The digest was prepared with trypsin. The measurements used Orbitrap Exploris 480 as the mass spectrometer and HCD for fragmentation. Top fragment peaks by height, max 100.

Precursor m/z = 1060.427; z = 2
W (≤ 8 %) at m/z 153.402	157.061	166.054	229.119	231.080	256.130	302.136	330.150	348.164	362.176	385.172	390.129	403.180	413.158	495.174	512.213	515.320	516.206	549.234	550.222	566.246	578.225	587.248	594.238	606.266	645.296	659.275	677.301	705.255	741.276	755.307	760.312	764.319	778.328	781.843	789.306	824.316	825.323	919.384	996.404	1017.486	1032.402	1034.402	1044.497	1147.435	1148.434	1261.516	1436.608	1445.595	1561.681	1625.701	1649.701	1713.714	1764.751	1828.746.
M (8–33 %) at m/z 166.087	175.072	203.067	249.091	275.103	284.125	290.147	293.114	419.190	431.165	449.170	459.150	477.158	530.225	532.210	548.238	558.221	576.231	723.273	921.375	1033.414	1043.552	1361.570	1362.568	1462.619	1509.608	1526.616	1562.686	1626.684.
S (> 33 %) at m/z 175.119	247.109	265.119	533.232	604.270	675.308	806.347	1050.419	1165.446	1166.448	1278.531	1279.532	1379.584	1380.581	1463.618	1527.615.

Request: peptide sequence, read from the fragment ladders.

At charge 2+, a precursor m/z of 1060.427 gives a neutral mass of 2118.839 Da.

y series, read from the C-terminus, beginning at water plus a proton (19.018):
y1 175.119: +156.101 = R
y2 290.147: +115.028 = D
y3 419.190: +129.043 = E
y4 533.232: +114.042 = N
y5 604.270: +71.038 = A
y6 675.308: +71.038 = A
y7 806.347: +131.039 = M
y8 921.375: +115.028 = D
y9 1050.419: +129.044 = E
y10 1165.446: +115.027 = D
y11 1278.531: +113.085 = L/I
y12 1379.584: +101.053 = T
y13 1526.616: +147.032 = M(+15.99)
Last y -> MH+ (whole peptide): 593.23 = a gap, not read here

b series read N-terminus first; origin at a proton (1.007):
b2 293.114: +292.107 = tentatively E + Y, order unknown
b4 495.174: +202.060 = tentatively A + M, or D + S, order unknown
b5 594.238: +99.064 = V
b6 741.276: +147.038 = M(+15.99)

These steps get as far as (292.107 Da)(202.060 Da)VM(ox)TLDEDMAANEDR, leaving the gaps open. Leu and Ile weigh the same, so both are written L.

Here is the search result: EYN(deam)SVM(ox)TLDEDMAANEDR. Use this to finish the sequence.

EY weighs 292.106, for the gap of 292.107.
N(deam)S weighs 202.059, for the gap of 202.060.
Peptide mass: 2118.836 Da (calculated).

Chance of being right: 98%
Peak annotations:
175.12  y1 +R
290.15  y2 +D
419.19  y3 +E
533.23  y4 +N
604.27  y5 +A
675.31  y6 +A
806.35  y7 +M
921.38  y8 +D
1050.42  y9 +E
1165.45  y10 +D
1278.53  y11 +L
1379.58  y12 +T
1526.62  y13 +M(ox)
293.11  b2 +EY
495.17  b4 +N(deam)S
594.24  b5 +V
741.28  b6 +M(ox)
516.21  y4-NH3
587.25  y5-NH3
1032.40  y9-H2O
1147.44  y10-H2O
1361.57  y12-H2O
1462.62  y13-CH4SO
1561.68  y14-CH4SO
275.10  b2-H2O
390.13  b3-H2O
477.16  b4-H2O
576.23  b5-H2O
723.27  b6-H2O
778.33  b7-CH4SO
824.32  b7-H2O
265.12  a2
566.25  a5
175.07  N(deam)S-CO internal
203.07  N(deam)S internal
229.12  LD internal
231.08  M(ox)T-H2O internal
249.09  M(ox)T internal
284.13  N(deam)SV-H2O internal
302.14  N(deam)SV internal
362.18  M(ox)TL internal
449.17  N(deam)SVM(ox) internal
1166.45  y10 iso1